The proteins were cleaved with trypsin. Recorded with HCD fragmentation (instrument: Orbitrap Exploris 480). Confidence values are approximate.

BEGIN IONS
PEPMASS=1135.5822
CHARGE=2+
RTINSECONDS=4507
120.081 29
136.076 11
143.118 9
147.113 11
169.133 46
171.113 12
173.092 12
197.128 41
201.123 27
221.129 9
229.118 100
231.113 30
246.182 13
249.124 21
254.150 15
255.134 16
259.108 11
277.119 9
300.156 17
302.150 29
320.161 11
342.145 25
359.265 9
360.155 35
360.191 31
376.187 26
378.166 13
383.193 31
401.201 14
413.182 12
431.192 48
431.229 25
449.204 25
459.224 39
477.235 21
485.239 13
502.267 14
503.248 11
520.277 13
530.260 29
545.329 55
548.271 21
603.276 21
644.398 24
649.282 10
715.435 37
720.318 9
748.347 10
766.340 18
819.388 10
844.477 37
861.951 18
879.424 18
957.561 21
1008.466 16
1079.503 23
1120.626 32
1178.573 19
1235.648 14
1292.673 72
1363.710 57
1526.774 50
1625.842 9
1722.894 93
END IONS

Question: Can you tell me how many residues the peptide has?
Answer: Number of residues: 21.

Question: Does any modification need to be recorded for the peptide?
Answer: The answer is no.

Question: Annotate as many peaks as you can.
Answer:
147.113 y1+
246.182 y2+
359.265 y3+
545.329 y5+
644.398 y6+
715.435 y7+
844.477 y8+
957.561 y9+
1120.626 y10+
1235.648 y11+
1292.673 y12+
1363.710 y13+
1526.774 y14+
1625.842 y15+
1722.894 y16+
861.951 y16++
229.118 b2+
376.187 b3+
477.235 b4+
548.271 b5+
459.224 b4-H2O+
530.260 b5-H2O+
201.123 a2+
520.277 a5+
143.118 int. AV-CO
169.133 int. PV-CO
171.113 int. AV
173.092 int. TA
197.128 int. PV
221.129 int. FT-CO
231.113 int. FT-H2O
249.124 int. FT
259.108 int. EF-H2O
277.119 int. EF
300.156 int. EAV
302.150 int. FTA-H2O
320.161 int. FTA
360.155 int. EFT-H2O
360.191 int. PVY
378.166 int. EFT
431.229 int. APVY
449.204 int. EFTA
603.276 int. PVYAGD
120.081 immonium F
136.076 immonium Y

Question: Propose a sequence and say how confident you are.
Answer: VEFTAPVYAGDYIEAVGEIVK (99%)